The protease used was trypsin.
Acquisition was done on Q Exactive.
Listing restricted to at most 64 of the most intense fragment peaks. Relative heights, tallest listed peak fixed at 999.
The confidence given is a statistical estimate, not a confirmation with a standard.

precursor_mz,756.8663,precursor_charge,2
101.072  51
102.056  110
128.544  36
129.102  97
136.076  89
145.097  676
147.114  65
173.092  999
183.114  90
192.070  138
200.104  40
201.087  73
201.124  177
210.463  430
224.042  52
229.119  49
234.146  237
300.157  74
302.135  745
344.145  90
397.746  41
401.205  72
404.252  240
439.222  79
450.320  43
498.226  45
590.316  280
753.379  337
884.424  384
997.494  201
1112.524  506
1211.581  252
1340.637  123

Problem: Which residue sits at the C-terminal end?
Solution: Lysine, symbol K.

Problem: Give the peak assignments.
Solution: {"y1": 147.114, "y2": 234.146, "y4": 404.252, "y6": 590.316, "y7": 753.379, "y8": 884.424, "y9": 997.494, "y10": 1112.524, "y11": 1211.581, "y12": 1340.637, "b2": 173.092, "b3": 302.135, "b4": 401.205, "y1-H2O": 129.102, "b5-H2O": 498.226, "a2": 145.097, "internal IS-H2O": 183.114, "internal AE": 201.087, "internal IS": 201.124, "internal EV": 229.119, "internal AEV": 300.157, "internal EVD": 344.145, "imm E": 102.056, "imm Y": 136.076}

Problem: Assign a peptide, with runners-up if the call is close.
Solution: {"TAEVDIMYGEGISK": 0.99}

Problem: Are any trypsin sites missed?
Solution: No, none.

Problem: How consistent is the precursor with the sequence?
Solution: Since the calculated m/z is 756.8662, the error works out to +0.2 ppm.